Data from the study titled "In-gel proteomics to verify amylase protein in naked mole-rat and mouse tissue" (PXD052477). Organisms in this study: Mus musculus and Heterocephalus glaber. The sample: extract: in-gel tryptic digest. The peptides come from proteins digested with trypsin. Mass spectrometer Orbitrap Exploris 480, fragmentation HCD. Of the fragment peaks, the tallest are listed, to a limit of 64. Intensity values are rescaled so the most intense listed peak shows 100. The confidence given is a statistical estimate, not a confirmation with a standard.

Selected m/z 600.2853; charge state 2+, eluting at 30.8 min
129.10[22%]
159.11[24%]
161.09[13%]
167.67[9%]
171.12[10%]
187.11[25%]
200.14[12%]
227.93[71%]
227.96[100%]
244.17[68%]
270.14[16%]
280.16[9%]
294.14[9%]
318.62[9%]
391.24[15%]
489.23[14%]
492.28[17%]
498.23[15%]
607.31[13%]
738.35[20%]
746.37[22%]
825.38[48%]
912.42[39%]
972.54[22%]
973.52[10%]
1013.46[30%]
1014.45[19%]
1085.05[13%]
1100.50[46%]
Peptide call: VSTSSMDTFPK (almost certain)
Share of listed intensity explained: 54%
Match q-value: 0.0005
Protein match: Hydroxymethylglutaryl-CoA lyase, mitochondrial (Hmgcl, G5BHY0)
Protein positions: 21-31
Cleavage: one end was not made by the enzyme
Peak labels:
129.10	y1-H2O
159.11	a2
187.11	b2
244.17	y2
270.14	b3-H2O
391.24	y3
492.28	y4
498.23	y9-H2O++
607.31	y5
738.35	y6
825.38	y7
912.42	y8
1013.46	y9
1100.50	y10